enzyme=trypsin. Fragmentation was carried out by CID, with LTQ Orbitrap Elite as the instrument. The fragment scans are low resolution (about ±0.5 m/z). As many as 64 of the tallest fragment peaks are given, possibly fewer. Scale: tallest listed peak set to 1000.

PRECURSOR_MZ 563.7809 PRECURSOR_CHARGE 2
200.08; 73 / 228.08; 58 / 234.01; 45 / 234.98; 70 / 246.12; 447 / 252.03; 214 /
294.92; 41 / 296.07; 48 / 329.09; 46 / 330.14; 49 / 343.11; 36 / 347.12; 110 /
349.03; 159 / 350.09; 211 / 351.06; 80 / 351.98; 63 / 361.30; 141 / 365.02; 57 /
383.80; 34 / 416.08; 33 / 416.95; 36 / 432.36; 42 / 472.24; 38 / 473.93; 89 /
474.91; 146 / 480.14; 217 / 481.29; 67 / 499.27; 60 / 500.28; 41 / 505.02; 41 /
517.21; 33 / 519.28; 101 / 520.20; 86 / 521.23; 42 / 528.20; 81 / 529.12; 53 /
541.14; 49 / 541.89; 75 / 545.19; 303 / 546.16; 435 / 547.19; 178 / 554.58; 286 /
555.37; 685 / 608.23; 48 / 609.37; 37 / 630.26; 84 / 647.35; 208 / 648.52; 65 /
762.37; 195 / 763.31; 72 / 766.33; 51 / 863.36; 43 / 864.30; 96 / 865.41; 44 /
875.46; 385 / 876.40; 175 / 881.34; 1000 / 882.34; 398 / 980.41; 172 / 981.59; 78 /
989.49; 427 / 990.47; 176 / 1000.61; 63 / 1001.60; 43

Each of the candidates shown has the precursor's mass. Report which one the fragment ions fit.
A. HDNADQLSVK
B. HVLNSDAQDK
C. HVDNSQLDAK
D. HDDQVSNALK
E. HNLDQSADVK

Answer: E, HNLDQSADVK. b and y ions with a match: 4 for A, 4 for B, 3 for C, 2 for D and 16 for E.

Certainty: near certain
Peak labels: 246.12 is y2 +VK, 361.30 is y3 +D, 432.36 is y4 +A, 519.28 is y5 +S, 647.35 is y6 +Q, 762.37 is y7 +D, 875.46 is y8 +L, 989.49 is y9 +N, 252.03 is b2 +HN, 480.14 is b4 +LD, 608.23 is b5 +Q, 766.33 is b7 +SA, 881.34 is b8 +D, 980.41 is b9 +V, 228.08 is y2-H2O, 343.11 is y3-H2O, 630.26 is y6-NH3, 234.01 is b2-H2O, 234.98 is b2-NH3, 347.12 is b3-H2O, 863.36 is b8-H2O, 864.30 is b8-NH3, 554.58 is p-H2O++, 481.29 is b4 M+1, 648.52 is y6 M+1, 763.31 is y7 M+1, 865.41 is b8-NH3 M+1, 876.40 is y8 M+1, 882.34 is b8 M+1, 981.59 is b9 M+1, 990.47 is y9 M+1